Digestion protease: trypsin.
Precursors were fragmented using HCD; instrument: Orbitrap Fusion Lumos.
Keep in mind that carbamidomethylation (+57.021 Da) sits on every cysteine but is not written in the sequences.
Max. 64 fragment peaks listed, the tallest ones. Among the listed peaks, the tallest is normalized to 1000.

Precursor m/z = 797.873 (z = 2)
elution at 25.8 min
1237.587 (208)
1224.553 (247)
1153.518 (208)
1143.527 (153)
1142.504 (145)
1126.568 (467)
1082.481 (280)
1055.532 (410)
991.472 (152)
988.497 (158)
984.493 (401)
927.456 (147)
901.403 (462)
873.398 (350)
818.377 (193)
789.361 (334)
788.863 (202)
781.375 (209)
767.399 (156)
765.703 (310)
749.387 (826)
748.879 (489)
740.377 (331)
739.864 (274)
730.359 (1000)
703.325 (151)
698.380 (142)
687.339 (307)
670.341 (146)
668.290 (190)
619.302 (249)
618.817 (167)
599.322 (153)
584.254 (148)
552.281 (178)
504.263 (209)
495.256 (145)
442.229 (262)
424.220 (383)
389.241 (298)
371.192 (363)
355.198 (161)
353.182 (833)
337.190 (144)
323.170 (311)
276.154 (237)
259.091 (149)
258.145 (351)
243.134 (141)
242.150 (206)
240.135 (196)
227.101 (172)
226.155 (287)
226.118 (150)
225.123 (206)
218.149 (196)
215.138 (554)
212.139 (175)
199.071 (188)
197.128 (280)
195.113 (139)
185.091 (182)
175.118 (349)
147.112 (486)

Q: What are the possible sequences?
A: ELQAAGKS(+79.97)PEDLEK
P(correct): 0.99

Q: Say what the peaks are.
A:
- y6, 730.359
- b3-H2O, 353.182
- a2, 215.138
- prec-H3PO4 2+, 748.879
- y1, 147.112
- y11-H3PO4, 1126.568
- y10-H3PO4, 1055.532
- y9-H3PO4, 984.493
- b4-H2O, 424.220
- b3, 371.192
- y2-H2O, 258.145
- prec-NH3 2+, 789.361
- y3, 389.241
- y9, 1082.481
- b4, 442.229
- y11, 1224.553
- y2, 276.154
- y4, 504.263
- y10, 1153.518
- int. LQ, 242.150
- b2-H2O, 225.123
- prec-H2O 2+, 788.863
- y12-NH3 2+, 668.290
- b6-H2O, 552.281
- int. PE, 227.101
- b8-H3PO4, 767.399
- int. PEDLE, 584.254
- b5-H2O, 495.256
- b7, 698.380
- b2, 243.134

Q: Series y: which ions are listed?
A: y1, y2, y3, y4, y6, y9, y10 and y11.

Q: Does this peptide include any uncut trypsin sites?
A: Total missed: 1 (after K7).

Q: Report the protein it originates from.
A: Glucose-6-phosphate isomerase (Gpi, P06745), residues 448 to 461 (not unique: other genes encoding it, 1).